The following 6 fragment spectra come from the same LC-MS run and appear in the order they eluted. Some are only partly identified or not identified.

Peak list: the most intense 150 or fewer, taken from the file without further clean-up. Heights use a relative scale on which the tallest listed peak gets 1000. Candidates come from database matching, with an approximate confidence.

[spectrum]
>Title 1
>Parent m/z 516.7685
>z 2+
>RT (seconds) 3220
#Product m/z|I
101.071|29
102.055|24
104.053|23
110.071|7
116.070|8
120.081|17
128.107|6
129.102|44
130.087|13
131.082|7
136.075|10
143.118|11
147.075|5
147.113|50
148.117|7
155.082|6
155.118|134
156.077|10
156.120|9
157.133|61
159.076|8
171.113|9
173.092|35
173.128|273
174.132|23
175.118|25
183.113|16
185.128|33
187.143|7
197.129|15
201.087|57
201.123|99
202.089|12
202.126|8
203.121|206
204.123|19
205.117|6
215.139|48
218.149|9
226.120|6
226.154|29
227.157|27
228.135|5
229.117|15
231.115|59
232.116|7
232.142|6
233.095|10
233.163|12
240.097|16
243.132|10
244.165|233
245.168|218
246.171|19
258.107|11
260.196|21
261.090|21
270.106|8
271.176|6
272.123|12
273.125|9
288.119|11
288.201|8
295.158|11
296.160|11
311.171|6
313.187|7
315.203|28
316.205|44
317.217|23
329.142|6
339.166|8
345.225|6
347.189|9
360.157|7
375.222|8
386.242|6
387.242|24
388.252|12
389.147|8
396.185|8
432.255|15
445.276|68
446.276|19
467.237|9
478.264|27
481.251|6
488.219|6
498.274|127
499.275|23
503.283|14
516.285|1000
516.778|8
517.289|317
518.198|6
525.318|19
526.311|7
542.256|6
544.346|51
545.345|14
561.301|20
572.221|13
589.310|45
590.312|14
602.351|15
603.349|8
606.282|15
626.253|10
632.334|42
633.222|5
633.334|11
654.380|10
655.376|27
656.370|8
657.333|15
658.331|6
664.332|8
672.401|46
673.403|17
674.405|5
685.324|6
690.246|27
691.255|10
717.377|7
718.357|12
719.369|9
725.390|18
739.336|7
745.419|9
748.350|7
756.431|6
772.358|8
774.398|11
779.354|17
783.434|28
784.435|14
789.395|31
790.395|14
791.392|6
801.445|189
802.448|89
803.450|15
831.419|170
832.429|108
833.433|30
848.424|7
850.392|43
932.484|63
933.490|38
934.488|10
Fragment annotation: 129.10 y1-H2O, 130.09 y1-NH3, 147.11 y1, 148.12 y1 M+1, 173.13 a2, 174.13 a2 M+1, 183.11 b2-H2O, 201.12 b2, 202.13 b2 M+1, 228.14 int. VGA, 260.20 y2, 272.12 int. GDV, 375.22 y3, 503.28 y5, 602.35 y6, 603.35 y6 M+1, 717.38 y7, 774.40 y8, 831.42 y9, 832.43 y9 M+1, 833.43 y9 M+2
Peptide candidates:
* TVGGDVGADLK as its M+1 isotope, probable, 90%
Modified residues: none; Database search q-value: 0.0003

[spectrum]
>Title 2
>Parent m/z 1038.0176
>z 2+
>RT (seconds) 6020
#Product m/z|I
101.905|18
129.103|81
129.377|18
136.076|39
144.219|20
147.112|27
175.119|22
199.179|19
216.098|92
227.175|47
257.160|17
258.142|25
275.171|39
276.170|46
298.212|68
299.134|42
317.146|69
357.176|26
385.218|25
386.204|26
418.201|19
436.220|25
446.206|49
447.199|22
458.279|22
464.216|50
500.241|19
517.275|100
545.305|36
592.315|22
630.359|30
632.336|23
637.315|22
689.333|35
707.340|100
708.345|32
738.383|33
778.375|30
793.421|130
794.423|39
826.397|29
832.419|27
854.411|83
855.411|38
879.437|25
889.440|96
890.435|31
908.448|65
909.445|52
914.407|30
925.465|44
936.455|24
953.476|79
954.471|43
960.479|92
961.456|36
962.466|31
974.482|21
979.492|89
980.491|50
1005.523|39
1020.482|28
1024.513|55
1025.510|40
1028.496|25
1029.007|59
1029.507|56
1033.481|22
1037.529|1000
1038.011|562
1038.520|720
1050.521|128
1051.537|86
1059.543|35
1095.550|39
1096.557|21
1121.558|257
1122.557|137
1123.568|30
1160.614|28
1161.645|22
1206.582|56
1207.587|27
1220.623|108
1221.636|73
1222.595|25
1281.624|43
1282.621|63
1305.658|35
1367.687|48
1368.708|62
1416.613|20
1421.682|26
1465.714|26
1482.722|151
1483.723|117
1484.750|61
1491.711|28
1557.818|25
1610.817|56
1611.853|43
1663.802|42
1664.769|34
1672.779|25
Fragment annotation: 129.10 y1-H2O, 136.08 imm. Y, 147.11 y1, 216.10 b2, 257.16 y2-H2O, 258.14 y2-NH3, 275.17 y2, 276.17 int. FK, 299.13 b3-H2O, 317.15 b3, 385.22 y3-H2O, 386.20 y3-NH3, 436.22 a4, 446.21 b4-H2O, 464.22 b4, 500.24 y4-NH3, 517.28 y4, 592.32 b5, 630.36 y5, 689.33 b6-H2O, 707.34 b6, 708.35 b6 M+1, 793.42 y6, 794.42 y6 M+1, 854.41 b7, 855.41 b7 M+1, 879.44 y15²⁺, 908.45 y7, 909.45 y7 M+1, 936.46 b8-NH3, 953.48 b8, 954.47 b8 M+1, 979.49 y8, 980.49 y8 M+1, 1024.51 b9, 1025.51 b9 M+1, 1029.01 prec-NH3²⁺, 1029.51 prec-NH3²⁺ M+1, 1050.52 y9, 1095.55 b10, 1096.56 b10 M+1, 1121.56 y10, 1122.56 y10 M+1, 1123.57 y10 M+2, 1220.62 y11, 1221.64 y11 M+1, 1281.62 b12, 1282.62 b12 M+1, 1367.69 y12, 1465.71 y13-NH3, 1482.72 y13, 1483.72 y13 M+1, 1610.82 y14
Peptide candidates:
* TNTFKDFVAAADYLNQQK as its M+1 isotope, secure, 99%
Modified residues: none; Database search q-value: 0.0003

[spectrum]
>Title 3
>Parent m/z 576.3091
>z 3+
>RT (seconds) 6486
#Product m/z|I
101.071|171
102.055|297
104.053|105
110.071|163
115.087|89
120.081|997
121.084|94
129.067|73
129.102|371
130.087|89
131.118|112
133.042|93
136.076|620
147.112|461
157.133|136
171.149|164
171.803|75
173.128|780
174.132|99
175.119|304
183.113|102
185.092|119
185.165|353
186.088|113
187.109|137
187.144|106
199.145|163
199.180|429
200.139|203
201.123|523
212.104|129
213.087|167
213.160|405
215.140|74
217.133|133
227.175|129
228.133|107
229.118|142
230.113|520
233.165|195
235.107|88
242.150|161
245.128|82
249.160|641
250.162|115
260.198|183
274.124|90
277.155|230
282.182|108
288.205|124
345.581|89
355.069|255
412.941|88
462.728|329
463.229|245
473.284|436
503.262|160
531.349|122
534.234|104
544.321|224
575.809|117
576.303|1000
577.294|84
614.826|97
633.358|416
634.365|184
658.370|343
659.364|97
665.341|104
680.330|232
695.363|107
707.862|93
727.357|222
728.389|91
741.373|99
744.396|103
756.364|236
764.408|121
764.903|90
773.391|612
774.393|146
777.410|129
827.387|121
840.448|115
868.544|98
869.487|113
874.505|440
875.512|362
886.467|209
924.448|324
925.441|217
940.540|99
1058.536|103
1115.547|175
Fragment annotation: 101.07 imm. Q, 175.12 y1, 185.17 a2, 213.16 b2, 288.21 y2, 473.28 y4, 544.32 y5, 658.37 y6, 727.36 b7, 756.36 y7-NH3, 773.39 y7, 774.39 y7 M+1, 840.45 b8, 886.47 y8
Peptide candidates:
* VLVNADDLLDNAGQLR as its M+1 isotope, probable, 95%
Modified residues: none; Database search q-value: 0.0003

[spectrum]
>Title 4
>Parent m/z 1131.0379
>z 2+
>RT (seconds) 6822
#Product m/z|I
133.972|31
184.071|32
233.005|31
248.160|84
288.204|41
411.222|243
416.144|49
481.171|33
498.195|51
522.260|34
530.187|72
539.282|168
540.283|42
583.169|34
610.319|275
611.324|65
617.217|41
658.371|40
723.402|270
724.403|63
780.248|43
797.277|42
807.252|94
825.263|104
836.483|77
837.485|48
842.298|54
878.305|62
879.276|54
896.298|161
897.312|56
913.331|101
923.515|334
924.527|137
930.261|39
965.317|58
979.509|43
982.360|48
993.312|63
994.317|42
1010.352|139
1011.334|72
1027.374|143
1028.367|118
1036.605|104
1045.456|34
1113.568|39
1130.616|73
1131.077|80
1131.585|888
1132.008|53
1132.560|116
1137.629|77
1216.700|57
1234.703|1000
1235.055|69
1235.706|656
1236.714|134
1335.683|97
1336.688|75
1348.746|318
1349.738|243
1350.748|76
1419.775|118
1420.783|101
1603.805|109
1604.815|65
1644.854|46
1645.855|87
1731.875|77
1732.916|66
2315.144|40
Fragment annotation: 248.16 y2, 411.22 y3, 416.14 b4, 522.26 y4-NH3, 530.19 b5, 539.28 y4, 540.28 y4 M+1, 610.32 y5, 611.32 y5 M+1, 617.22 b6, 723.40 y6, 724.40 y6 M+1, 825.26 b9-NH3, 836.48 y7, 837.49 y7 M+1, 842.30 b9, 896.30 b10-NH3, 913.33 b10, 923.52 y8, 1010.35 b11-NH3, 1027.37 b11, 1036.61 y9, 1137.63 y10, 1216.70 y11-H2O, 1234.70 y11, 1235.71 y11 M+1, 1236.71 y11 M+2, 1348.75 y12, 1349.74 y12 M+1, 1350.75 y12 M+2, 1419.78 y13, 1420.78 y13 M+1, 1644.85 y16, 1645.86 y16 M+1, 1731.88 y17
Peptide candidates:
* ADDNNSN(-17.03)GAANPTLSILAQYTK, favoured, 70%

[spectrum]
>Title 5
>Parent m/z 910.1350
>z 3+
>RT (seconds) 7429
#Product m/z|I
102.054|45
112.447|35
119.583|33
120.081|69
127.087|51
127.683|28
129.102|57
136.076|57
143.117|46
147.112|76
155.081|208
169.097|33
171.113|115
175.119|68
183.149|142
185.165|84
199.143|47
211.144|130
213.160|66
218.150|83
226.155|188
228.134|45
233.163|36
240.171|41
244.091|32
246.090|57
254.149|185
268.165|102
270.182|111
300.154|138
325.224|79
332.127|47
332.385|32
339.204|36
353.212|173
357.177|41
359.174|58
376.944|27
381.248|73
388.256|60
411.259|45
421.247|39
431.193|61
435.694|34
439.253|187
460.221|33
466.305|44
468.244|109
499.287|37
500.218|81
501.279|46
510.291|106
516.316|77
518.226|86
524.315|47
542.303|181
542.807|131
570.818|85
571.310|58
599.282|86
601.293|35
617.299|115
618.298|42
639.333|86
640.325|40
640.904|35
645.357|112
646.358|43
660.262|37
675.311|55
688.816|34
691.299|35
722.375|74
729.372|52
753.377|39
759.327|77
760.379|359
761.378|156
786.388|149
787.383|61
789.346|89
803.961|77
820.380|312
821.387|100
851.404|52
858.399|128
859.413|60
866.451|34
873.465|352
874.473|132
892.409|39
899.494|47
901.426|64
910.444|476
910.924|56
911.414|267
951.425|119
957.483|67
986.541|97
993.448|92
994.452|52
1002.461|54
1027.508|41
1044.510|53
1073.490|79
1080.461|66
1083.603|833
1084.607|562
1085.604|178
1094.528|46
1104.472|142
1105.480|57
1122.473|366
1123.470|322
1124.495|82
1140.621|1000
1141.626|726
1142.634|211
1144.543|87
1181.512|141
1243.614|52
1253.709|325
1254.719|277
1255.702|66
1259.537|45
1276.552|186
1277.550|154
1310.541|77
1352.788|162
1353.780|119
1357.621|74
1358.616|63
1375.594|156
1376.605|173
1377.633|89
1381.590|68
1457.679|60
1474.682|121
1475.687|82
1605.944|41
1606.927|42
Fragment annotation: 102.05 imm. E, 120.08 imm. F, 127.09 int. PG-CO, 129.10 y1-H2O, 143.12 a2, 147.11 y1, 155.08 int. PG, 171.11 b2, 183.15 int. PL-CO, 185.17 int. VI-CO, 199.14 int. VV, 211.14 int. PL, 213.16 int. VI, 218.15 y2, 254.15 int. PGV, 268.17 int. IGP, 270.18 int. VIG, 300.15 b3, 332.13 int. AEM, 381.25 int. IGPL, 388.26 y4, 431.19 b4, 439.25 int. PLID, 466.31 int. PGVVI, 499.29 y5-NH3, 500.22 b5-H2O, 516.32 y5, 518.23 b5, 542.30 y10²⁺, 542.81 y10²⁺ M+1, 570.82 y11²⁺, 599.28 b6-H2O, 617.30 b6, 618.30 b6 M+1, 645.36 y6, 646.36 y6 M+1, 760.38 y7, 761.38 y7 M+1, 789.35 b8, 873.47 y8, 874.47 y8 M+1, 986.54 y9, 993.45 b10, 994.45 b10 M+1, 1083.60 y10, 1084.61 y10 M+1, 1085.60 y10 M+2, 1104.47 b11-H2O, 1105.48 b11-H2O M+1, 1122.47 b11, 1123.47 b11 M+1, 1140.62 y11, 1141.63 y11 M+1, 1142.63 y11 M+2, 1253.71 y12, 1254.72 y12 M+1, 1276.55 b13, 1277.55 b13 M+1, 1352.79 y13, 1353.78 y13 M+1, 1357.62 b14-H2O, 1358.62 b14-H2O M+1, 1375.59 b14, 1376.61 b14 M+1, 1474.68 b15, 1475.69 b15 M+1, 1605.94 y16
Peptide candidates:
* VAEMSVGDGFEPGVVIGPLIDEQGLAK as its M+1 isotope, secure, 99%
Modified residues: none; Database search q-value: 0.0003

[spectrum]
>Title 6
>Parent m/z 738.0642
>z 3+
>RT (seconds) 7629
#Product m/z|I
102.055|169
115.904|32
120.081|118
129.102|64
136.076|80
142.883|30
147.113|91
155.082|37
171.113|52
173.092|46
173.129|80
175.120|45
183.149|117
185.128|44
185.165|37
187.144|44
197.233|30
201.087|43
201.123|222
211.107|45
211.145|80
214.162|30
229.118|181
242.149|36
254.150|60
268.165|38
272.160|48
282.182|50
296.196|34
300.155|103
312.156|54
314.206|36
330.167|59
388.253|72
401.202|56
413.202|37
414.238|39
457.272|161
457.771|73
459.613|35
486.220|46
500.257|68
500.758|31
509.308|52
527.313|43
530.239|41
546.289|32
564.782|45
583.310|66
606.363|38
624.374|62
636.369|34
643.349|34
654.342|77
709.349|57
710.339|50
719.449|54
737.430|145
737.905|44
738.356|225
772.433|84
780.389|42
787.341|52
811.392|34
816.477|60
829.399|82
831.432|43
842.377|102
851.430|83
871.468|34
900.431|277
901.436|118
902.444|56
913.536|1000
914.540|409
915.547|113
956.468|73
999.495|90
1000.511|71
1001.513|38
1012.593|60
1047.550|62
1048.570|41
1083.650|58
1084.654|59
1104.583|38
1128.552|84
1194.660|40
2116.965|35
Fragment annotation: 102.06 imm. E, 129.10 y1-H2O, 147.11 y1, 155.08 int. TA-H2O, 171.11 int. AV, 173.09 int. TA, 173.13 a2, 185.13 int. AL, 201.09 int. AE, 201.12 b2, 229.12 int. ID, 242.15 int. AAV, 254.15 b3-H2O, 268.17 int. AVP, 272.16 b3, 300.16 int. IDA, 314.21 y3-NH3, 388.25 y4, 401.20 b4, 413.20 int. VPSE, 457.27 y9²⁺, 457.77 y9²⁺ M+1, 530.24 b5, 583.31 int. PSEVLG, 811.39 b8-H2O, 816.48 y8, 829.40 b8, 900.43 b9, 901.44 b9 M+1, 902.44 b9 M+2, 913.54 y9, 914.54 y9 M+1, 915.55 y9 M+2, 999.50 b10, 1012.59 y10, 1047.55 y21-H2O²⁺, 1083.65 y11, 1084.65 y11 M+1, 1128.55 b11, 1194.66 y12-H2O
Peptide candidates:
* VTAEEIDAAVEAVPSEVLGALK as its M+1 isotope, secure, 99%
Modified residues: none; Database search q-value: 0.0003

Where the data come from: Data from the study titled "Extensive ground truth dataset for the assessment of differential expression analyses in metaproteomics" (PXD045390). Protease for the digest: trypsin. Recorded with HCD fragmentation (instrument: Orbitrap Exploris 480).